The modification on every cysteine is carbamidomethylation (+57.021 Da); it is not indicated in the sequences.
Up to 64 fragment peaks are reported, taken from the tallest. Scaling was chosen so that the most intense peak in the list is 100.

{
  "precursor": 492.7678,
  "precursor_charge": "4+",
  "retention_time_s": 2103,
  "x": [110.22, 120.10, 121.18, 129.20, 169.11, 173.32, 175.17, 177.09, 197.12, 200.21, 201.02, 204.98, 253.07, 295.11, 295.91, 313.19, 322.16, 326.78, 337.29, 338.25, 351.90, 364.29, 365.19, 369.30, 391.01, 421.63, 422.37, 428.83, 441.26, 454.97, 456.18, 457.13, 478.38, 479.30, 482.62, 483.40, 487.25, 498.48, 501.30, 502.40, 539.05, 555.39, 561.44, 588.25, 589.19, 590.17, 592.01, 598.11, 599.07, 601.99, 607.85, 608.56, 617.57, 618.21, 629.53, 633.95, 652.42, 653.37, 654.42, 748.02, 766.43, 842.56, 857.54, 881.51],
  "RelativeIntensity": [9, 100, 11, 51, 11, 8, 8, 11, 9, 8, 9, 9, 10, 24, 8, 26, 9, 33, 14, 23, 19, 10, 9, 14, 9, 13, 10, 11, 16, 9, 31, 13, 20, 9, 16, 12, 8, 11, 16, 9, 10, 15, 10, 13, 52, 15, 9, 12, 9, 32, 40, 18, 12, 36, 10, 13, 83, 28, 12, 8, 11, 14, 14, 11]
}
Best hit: FGSNRPPFTPSKPVSPPR (confidence 99%)
Mods: none
Chemical formula: C90H138N26O24
Bonds covered: 8 of 17
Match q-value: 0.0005
Precursor neutral mass: 1967.042 Da
Stretches of unproven order: S3-S11
What each peak is:
| m/z | ion |
|---|---|
| 120.10 | imm. F |
| 652.42 | y6 |
| 607.85 | y17^3+ |
| 326.78 | y6^2+ |
| 456.18 | y4 |
| 653.37 | y6 isotope |
| 555.39 | y5 |
| 369.30 | y3 |
| 457.13 | y4 isotope |
| 177.09 | a2 |
| 391.01 | y7^2+ |
| 204.98 | b2 |
| 175.17 | y1 |
| 748.02 | b14-H2O^2+ |

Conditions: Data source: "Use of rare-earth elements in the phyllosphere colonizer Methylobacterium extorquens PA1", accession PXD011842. The sample material stems from Methylorubrum extorquens PA1. Sample conditions: strain: PA1; material: bacterial cells. Proteins were cut into peptides with trypsin. Measured on Orbitrap Fusion (HCD). MS2 resolution: low (0.5 m/z tolerance).